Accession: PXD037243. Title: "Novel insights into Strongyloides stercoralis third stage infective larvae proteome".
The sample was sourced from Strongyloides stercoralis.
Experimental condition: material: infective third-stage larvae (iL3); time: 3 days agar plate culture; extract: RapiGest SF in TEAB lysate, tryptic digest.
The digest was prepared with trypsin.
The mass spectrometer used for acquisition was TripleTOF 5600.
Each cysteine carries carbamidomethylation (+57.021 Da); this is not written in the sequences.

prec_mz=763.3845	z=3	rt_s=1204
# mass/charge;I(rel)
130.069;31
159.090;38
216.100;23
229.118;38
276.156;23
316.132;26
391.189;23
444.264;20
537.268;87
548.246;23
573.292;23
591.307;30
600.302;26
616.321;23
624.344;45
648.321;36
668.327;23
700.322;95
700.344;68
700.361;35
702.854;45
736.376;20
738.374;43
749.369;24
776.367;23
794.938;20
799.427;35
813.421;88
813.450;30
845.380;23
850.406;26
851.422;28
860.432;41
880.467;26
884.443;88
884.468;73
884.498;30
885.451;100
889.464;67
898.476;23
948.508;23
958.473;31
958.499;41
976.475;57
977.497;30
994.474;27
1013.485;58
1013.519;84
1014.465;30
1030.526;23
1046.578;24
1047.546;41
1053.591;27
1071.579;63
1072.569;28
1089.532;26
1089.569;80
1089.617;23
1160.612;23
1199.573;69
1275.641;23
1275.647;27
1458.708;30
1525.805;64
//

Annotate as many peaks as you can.
y2-17^2 at 130.069, imm. W at 159.090, b2 at 229.118, y2 at 276.156, y4 at 537.268, b6 at 648.321, y5 at 700.322, y11^2 at 700.344, b12^2 at 702.854, b13^2 at 738.374, b7 at 776.367, y6 at 813.421, y7 at 884.443, y7 M+1 at 885.451, b8 at 889.464, b9-18 at 958.473, b9 at 976.475, y8 at 1013.485, y17^2 at 1030.526, b10-18 at 1071.579, b10 at 1089.569, y9 at 1199.573, b11 at 1275.647, b13-17 at 1458.708

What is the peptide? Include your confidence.
LDAPNHQLSLWEALYNFEK
Conf.: almost certain

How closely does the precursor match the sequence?
Using the theoretical m/z of 763.3831, one obtains an error of +1.9 ppm.

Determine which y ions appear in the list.
y2, y4, y5, y6, y7, y8, y9, y11 and y17.

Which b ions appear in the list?
b2, b6, b7, b8, b9, b10, b11, b12 and b13.

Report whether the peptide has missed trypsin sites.
Zero missed sites.